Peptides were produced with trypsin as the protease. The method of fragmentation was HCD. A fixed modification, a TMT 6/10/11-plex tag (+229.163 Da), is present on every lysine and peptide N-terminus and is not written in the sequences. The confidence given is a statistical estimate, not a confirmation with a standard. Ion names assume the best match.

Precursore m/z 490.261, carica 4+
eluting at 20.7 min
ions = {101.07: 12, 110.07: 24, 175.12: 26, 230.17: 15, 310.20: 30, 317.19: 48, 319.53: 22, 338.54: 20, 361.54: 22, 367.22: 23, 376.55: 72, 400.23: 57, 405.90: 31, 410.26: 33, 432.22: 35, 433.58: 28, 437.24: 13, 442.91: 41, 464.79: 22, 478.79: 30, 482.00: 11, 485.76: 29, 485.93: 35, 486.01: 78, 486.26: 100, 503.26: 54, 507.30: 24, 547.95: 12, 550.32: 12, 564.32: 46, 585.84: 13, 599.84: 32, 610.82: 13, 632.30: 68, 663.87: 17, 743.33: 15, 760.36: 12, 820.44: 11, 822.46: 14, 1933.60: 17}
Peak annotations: {"y1": 175.12, "y3": 317.19, "y4": 432.22, "y5": 503.26, "y6": 632.30, "y7": 760.36, "b3++": 410.26, "b4++": 478.79, "b4+++": 319.53, "b5++": 507.30, "b5+++": 338.54, "b6++": 564.32, "b6+++": 376.55, "b7++": 599.84, "b7+++": 400.23, "b8++": 663.87, "b8+++": 442.91, "b9+++": 485.93, "b11+++": 547.95, "y7-NH3": 743.33, "precursor-H2O++++": 485.76, "precursor-NH3++++": 486.01, "immonium Q": 101.07, "immonium H": 110.07, "tag ion": 230.17, "precursor-NH3++++ isotope": 486.26}
Rank 1: KMTHGNAQEADAAR - 0.90
Modified residues: only the fixed ones | Bond coverage: 10 of 13 | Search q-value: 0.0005 | Precursor neutral mass: 1957.015 Da | Residues whose order the peaks leave open: K1-T3